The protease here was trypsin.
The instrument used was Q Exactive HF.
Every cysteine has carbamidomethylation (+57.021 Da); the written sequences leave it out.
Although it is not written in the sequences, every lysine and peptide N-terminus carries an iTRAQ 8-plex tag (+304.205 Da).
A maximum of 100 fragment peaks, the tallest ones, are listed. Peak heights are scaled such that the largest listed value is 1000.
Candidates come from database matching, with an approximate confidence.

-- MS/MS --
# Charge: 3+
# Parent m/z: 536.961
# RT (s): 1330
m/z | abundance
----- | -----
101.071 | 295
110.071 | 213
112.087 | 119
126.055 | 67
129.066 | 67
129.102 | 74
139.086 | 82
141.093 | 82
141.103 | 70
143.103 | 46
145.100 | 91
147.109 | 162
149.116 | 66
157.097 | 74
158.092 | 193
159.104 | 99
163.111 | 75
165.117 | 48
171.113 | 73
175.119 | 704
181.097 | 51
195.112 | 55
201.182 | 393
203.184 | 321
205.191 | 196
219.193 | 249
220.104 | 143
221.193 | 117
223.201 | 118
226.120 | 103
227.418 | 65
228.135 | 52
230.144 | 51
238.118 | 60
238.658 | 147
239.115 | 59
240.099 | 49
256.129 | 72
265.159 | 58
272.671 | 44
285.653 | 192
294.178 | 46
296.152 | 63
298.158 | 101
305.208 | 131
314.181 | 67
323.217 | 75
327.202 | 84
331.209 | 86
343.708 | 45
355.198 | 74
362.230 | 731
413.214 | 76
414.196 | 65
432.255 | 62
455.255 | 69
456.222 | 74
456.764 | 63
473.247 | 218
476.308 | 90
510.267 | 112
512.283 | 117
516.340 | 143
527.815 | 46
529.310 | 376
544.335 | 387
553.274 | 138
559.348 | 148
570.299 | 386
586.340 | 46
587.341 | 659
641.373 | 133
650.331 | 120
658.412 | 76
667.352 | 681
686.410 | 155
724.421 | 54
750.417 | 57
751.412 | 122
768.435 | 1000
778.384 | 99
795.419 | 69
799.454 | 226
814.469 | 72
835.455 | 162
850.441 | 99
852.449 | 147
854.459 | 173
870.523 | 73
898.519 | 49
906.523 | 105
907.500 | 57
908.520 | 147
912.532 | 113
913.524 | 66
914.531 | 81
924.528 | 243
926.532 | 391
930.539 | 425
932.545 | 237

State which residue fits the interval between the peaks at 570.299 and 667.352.
Subtraction gives 97.053, which matches the residue mass of proline (P) (97.053).

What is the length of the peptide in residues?
Residues: 12.

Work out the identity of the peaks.
y1 175.119, y4 473.247, y5 570.299, y5++ 285.653, y6 667.352, y7 795.419, b1 362.230, b3 587.341, b4 686.410, b5 814.469, y1-NH3 158.092, y4-NH3 456.222, y5-NH3 553.274, y6-NH3 650.331, y7-NH3 778.384, b6-H2O 924.528, a3 559.348, Imm-Q 101.071, Imm-R-NH3 112.087

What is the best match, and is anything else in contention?
GPQVQQPPPSNR (99%)

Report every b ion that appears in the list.
b1, b3, b4 and b5.

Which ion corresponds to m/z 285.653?
Ion y5++ is the peak at m/z 285.653: the last 5 residues (PPSNR), charge 2+.

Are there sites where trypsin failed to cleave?
No missed cleavages.